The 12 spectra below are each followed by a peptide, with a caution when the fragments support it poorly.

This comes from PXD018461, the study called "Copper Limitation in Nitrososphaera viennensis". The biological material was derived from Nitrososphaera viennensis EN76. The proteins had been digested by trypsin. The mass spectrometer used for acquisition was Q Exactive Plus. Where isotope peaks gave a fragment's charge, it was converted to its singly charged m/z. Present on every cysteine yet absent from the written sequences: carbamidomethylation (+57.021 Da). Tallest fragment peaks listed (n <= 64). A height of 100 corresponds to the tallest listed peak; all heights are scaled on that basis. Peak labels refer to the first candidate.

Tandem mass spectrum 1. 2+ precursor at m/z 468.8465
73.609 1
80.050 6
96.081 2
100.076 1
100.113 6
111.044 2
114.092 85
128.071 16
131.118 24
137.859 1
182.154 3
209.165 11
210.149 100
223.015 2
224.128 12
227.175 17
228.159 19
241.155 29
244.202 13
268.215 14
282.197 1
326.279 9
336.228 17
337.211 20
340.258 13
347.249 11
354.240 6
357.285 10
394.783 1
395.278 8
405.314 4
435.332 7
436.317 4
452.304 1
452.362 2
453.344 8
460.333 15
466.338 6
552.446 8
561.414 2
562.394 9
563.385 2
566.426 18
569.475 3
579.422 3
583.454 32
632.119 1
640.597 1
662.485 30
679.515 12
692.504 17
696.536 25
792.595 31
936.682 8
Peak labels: no ion series assigned
Proposed peptides: not identified

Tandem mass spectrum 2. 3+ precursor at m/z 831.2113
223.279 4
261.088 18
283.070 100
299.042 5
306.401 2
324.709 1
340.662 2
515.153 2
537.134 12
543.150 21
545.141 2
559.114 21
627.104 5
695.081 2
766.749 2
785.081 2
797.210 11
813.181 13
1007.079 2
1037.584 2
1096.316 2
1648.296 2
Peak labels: no ion series assigned
Proposed peptides: none found

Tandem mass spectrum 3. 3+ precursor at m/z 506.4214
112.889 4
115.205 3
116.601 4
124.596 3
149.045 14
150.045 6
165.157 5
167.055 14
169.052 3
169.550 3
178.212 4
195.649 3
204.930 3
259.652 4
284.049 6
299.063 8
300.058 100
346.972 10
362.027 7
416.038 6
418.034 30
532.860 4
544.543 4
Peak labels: no ion series assigned
Proposed peptides: no peptide assigned

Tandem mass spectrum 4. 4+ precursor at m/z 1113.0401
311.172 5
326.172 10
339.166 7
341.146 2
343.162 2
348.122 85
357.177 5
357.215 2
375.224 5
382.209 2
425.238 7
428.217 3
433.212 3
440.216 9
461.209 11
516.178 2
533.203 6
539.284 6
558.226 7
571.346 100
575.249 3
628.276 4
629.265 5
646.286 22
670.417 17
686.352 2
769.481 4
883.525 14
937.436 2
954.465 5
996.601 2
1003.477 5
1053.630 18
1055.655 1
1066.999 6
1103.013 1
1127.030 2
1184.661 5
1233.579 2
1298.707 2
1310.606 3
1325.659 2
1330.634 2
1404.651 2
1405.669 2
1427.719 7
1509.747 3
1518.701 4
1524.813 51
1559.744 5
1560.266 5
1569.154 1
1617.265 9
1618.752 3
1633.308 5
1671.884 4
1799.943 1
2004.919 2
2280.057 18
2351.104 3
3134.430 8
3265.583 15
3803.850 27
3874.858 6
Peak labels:
375.224	y3 +EVK
571.346	y5 +PV
670.417	y6 +V
769.481	y7 +V
883.525	y8 +N
996.601	y9 +L
1053.630	y10 +G
1184.661	y11 +M
1298.707	y12 +N
1524.813	y14 +PE
1671.884	y15 +F
1799.943	y16 +Q
1427.719	y25²⁺
1559.744	y27²⁺ +TY
3265.583	y28 +F
1633.308	y28²⁺
3803.850	y33
3874.858	y34 +A
348.122	b3 +SME
461.209	b4 +I
575.249	b5 +N
646.286	b6 +A
357.215	y3-H2O
558.226	b5-NH3
628.276	b6-H2O
629.265	b6-NH3
3134.430	b27-NH3
433.212	a4
311.172	internal-PVN
326.172	internal-PVE
339.166	internal-EIN-H2O
341.146	internal-PEN
343.162	internal-VNE
357.177	internal-EIN
382.209	internal-NAPV
425.238	internal-VPVE
428.217	internal-EINA
440.216	internal-PVNE
539.284	internal-PVNEV
686.352	internal-PVNEVF
Proposed peptides:
1. SMEINAPVNEVFTYFARPEHMADQFPENMGLNVVPVEVK 0.99

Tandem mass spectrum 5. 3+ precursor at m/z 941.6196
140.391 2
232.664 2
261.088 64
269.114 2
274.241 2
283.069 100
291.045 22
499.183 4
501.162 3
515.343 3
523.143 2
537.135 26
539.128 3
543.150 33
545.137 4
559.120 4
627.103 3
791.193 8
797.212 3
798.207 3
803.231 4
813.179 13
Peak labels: no ion series assigned
Proposed peptides: unknown

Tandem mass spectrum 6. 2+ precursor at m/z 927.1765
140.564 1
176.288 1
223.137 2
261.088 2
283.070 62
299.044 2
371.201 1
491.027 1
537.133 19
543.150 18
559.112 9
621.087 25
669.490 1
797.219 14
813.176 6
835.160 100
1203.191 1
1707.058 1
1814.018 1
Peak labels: no ion series assigned
Proposed peptides: not identified

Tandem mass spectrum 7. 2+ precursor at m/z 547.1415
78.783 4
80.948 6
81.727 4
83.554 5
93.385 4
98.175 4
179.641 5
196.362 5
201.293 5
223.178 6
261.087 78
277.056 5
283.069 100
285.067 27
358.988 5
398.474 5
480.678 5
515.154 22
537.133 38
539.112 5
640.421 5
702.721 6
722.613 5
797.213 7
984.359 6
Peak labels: no ion series assigned
Proposed peptides: unassigned

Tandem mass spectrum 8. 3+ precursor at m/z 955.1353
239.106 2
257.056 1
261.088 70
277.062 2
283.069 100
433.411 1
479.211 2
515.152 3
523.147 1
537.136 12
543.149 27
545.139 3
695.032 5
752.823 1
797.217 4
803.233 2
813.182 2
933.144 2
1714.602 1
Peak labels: no ion series assigned
Proposed peptides: none found

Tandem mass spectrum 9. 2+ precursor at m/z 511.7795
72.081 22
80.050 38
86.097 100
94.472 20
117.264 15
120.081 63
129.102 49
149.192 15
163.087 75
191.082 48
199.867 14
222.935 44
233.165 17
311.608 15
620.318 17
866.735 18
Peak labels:
129.102	y1-H2O
86.097	immonium L/I
Proposed peptides:
1. KAIAEAYEK 0.50
2. something unlisted 0.50

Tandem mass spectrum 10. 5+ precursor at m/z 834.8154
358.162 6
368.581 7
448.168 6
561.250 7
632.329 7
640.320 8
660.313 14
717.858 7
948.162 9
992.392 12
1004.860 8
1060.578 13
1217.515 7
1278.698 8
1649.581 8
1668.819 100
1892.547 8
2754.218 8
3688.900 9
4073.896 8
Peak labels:
448.168	b4
561.250	b5 +L
660.313	b6 +V
992.392	b9 +DGC
1217.515	b12 +PAG
Proposed peptides:
1. CVGMLVDGCPAGLQLSEEDIQGQLDRRKPGQSAVTTQR 0.60
2. something unlisted 0.40

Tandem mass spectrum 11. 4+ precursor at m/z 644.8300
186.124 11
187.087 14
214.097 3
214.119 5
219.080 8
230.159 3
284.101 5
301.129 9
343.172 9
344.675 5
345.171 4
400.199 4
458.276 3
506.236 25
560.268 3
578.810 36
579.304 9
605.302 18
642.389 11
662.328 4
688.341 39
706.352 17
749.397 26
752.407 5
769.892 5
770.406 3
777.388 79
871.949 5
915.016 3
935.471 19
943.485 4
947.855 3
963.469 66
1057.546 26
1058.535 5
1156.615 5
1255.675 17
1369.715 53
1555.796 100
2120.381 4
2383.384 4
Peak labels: no ion series assigned
Proposed peptides: not identified

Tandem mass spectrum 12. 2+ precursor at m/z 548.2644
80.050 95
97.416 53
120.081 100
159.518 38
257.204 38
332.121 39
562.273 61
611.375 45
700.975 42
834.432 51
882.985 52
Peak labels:
562.273	y4
332.121	b3-H2O
120.081	immonium F
Proposed peptides:
1. FDSALHSYR 0.55
2. something unlisted 0.45